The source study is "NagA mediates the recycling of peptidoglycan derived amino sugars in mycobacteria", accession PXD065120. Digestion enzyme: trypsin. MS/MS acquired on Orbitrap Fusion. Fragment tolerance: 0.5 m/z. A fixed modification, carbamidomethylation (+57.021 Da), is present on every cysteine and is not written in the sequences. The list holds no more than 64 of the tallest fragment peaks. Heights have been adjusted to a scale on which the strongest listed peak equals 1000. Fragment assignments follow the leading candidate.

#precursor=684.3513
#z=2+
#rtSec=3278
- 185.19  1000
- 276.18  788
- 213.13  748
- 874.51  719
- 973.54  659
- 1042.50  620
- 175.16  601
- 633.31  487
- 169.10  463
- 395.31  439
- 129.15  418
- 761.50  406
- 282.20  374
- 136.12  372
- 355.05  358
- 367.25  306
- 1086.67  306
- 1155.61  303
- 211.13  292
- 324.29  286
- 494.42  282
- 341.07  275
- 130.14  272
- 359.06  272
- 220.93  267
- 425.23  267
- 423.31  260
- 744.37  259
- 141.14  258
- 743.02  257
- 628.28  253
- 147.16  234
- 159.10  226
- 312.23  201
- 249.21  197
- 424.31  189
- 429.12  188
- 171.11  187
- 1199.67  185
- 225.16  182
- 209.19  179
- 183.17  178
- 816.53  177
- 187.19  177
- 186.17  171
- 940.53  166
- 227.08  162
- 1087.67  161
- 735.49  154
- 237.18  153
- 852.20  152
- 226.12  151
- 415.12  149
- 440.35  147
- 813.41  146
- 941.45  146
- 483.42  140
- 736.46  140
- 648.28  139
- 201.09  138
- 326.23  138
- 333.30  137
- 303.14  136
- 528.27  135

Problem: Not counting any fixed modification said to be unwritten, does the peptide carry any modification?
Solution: No.

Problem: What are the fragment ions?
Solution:
| m/z | ion |
|---|---|
| 147.16 | y1 |
| 628.28 | y5 |
| 813.41 | y7 |
| 1042.50 | y10 |
| 1155.61 | y11 |
| 213.13 | b2 |
| 326.23 | b3 |
| 440.35 | b5 |
| 129.15 | y1-18 |
| 185.19 | a2 |
| 136.12 | imm(Y) |

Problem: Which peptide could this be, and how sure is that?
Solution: IVIGGDNAGFNYK
Est. probability: 0.99

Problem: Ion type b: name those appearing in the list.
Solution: b2, b3 and b5.

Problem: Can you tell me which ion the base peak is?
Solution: m/z 185.19: a2, the first 2 residues (IV), charge 1+, minus CO.

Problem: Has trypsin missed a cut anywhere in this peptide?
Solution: No site was missed.